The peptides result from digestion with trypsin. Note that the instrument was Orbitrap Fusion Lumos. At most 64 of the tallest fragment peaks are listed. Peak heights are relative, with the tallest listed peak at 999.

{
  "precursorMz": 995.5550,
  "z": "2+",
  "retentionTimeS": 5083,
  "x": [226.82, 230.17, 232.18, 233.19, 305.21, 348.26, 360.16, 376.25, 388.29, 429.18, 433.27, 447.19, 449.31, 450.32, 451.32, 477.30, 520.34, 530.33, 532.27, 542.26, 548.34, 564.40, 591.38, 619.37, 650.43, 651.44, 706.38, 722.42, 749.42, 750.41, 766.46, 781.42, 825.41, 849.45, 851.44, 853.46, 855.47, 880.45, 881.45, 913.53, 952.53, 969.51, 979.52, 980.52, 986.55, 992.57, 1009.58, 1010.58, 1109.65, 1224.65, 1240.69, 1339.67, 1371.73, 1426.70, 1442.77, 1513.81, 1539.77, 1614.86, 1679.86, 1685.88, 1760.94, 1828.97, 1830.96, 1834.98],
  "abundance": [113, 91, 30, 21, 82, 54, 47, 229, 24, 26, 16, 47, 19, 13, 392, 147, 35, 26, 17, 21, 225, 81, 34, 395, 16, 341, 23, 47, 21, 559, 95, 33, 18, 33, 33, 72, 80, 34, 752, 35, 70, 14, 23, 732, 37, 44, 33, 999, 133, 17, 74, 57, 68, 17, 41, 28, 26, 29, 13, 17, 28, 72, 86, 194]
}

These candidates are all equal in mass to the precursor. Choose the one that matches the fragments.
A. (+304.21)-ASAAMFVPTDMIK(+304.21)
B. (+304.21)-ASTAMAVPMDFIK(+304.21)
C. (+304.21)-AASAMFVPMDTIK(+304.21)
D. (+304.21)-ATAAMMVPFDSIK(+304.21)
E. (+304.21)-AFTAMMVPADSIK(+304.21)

Choice D ((+304.21)-ATAAMMVPFDSIK(+304.21)).

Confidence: almost certain
Peak identities: 451.32 y1, 564.40 y2, 651.44 y3, 766.46 y4, 913.53 y5, 1010.58 y6, 1109.65 y7, 1240.69 y8, 1371.73 y9, 1442.77 y10, 1513.81 y11, 1614.86 y12, 376.25 b1, 477.30 b2, 548.34 b3, 619.37 b4, 750.41 b5, 881.45 b6, 980.52 b7, 1224.65 b9, 1339.67 b10, 1426.70 b11, 1539.77 b12, 992.57 y6-H2O, 530.33 b3-H2O, 348.26 a1, 449.31 a2, 520.34 a3, 591.38 a4, 722.42 a5, 853.46 a6, 952.53 a7, 986.55 parent-H2O++, 360.16 internal PFD, 447.19 internal PFDS, 305.21 intact tag